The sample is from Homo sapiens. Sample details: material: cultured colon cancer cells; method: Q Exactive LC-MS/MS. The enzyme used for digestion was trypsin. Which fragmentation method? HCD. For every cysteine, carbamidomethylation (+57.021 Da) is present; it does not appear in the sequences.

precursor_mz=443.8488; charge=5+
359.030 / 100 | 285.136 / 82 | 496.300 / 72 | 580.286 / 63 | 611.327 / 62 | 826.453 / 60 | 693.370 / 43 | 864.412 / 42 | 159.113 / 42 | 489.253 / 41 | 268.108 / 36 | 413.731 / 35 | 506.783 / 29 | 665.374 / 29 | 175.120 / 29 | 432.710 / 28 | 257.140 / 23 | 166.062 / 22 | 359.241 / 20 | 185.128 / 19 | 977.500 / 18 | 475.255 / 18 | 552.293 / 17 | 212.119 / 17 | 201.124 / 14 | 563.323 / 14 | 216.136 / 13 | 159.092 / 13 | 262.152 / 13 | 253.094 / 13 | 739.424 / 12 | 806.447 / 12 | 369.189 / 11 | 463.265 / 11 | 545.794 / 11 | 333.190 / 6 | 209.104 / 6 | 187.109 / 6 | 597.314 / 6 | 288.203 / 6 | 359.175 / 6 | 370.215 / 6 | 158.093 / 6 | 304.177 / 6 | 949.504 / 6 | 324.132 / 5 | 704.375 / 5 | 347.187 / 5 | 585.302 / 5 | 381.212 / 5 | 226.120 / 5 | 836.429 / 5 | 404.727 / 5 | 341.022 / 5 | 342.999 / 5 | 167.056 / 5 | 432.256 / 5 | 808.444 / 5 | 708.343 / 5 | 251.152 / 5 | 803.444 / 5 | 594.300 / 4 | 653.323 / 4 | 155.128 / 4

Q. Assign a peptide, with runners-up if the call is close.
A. FHPRDPNLLLSVSKDHALR (confidence 0.99)

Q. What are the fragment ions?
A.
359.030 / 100 [?] | 285.136 / 82 [b2] | 496.300 / 72 [y4] | 580.286 / 63 [int PRDPN] | 611.327 / 62 [y5] | 826.453 / 60 [y7] | 693.370 / 43 [int PRDPNL] | 864.412 / 42 [b7] | 159.113 / 42 [int SV-CO] | 489.253 / 41 [b8²⁺] | 268.108 / 36 [?] | 413.731 / 35 [y7²⁺] | 506.783 / 29 [y9²⁺] | 665.374 / 29 [?] | 175.120 / 29 [y1] | 432.710 / 28 [b7²⁺] | 257.140 / 23 [a2] | 166.062 / 22 [?] | 359.241 / 20 [y3] | 185.128 / 19 [int AL] | 977.500 / 18 [b8] | 475.255 / 18 [?] | 552.293 / 17 [?] | 212.119 / 17 [?] | 201.124 / 14 [int LS] | 563.323 / 14 [y10²⁺] | 216.136 / 13 [int SK] | 159.092 / 13 [?] | 262.152 / 13 [?] | 253.094 / 13 [int DH] | 739.424 / 12 [y6] | 806.447 / 12 [?] | 369.189 / 11 [int PRD] | 463.265 / 11 [y8²⁺] | 545.794 / 11 [b9²⁺] | 333.190 / 6 [?] | 209.104 / 6 [int HA] | 187.109 / 6 [int SV] | 597.314 / 6 [?] | 288.203 / 6 [y2] | 359.175 / 6 [?] | 370.215 / 6 [y6²⁺] | 158.093 / 6 [y1-NH3] | 304.177 / 6 [?] | 949.504 / 6 [a8] | 324.132 / 5 [int DHA] | 704.375 / 5 [?] | 347.187 / 5 [?] | 585.302 / 5 [?] | 381.212 / 5 [?] | 226.120 / 5 [?] | 836.429 / 5 [?] | 404.727 / 5 [y7-H2O²⁺] | 341.022 / 5 [?] | 342.999 / 5 [?] | 167.056 / 5 [?] | 432.256 / 5 [?] | 808.444 / 5 [y7-H2O] | 708.343 / 5 [?] | 251.152 / 5 [?] | 803.444 / 5 [?] | 594.300 / 4 [y5-NH3] | 653.323 / 4 [b5] | 155.128 / 4 [?]

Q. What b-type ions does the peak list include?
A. b2, b5, b7, b8 and b9.

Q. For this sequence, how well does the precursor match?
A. Calculated m/z: 443.8477; error: +2.5 ppm.

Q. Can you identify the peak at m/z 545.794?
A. At m/z 545.794 the ion is b9²⁺, which denotes the first 9 residues (FHPRDPNLL), charge 2+.